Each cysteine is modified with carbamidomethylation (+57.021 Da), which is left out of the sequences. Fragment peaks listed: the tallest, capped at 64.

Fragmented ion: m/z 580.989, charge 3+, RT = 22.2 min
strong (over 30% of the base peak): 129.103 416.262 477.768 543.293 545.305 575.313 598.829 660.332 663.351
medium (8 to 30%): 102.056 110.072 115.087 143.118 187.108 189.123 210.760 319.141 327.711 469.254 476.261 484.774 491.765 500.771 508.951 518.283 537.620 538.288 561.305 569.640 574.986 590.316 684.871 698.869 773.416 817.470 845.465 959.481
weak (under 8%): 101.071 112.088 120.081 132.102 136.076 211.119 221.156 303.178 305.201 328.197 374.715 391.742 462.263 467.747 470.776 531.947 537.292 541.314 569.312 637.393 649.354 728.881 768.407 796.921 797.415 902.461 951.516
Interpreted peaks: 598.829 -> b11 2+, 575.313 -> p-NH3 3+, 416.262 -> y4, 663.351 -> b12 2+, 545.305 -> y5, 660.332 -> y6, 484.774 -> b9 2+, 773.416 -> y7, 959.481 -> y9, 476.261 -> b9-NH3 2+, 327.711 -> b6 2+, 189.123 -> y2, 574.986 -> p-H2O 3+, 590.316 -> b11-NH3 2+, 698.869 -> b13 2+, 538.288 -> y15 3+, 102.056 -> immonium E, 768.407 -> b14-NH3 2+, 391.742 -> b7 2+, 637.393 -> b6-NH3, 328.197 -> y3-NH3, 221.156 -> b3 2+, 101.071 -> immonium Q, 902.461 -> y8, 112.088 -> immonium R-NH3, 541.314 -> b10 2+, 132.102 -> y1, 728.881 -> y14 2+, 796.921 -> b15-NH3 2+, 951.516 -> b9-NH3
Possible peptides:
  KRRAAAQGELDEARGL (0.99)
Modifications: none | Formula: C71H125N27O24 | Theoretical neutral mass: 1739.9391 Da | Intensity explained: 55% | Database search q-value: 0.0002

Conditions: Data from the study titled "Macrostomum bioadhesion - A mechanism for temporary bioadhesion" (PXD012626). The sample was obtained from Macrostomum lignano. Conditions of this sample: strain: DV1; material: tail tissue; extract: deglycosylated. The protease used was Lys-N. How were the spectra acquired? On Q Exactive, using HCD.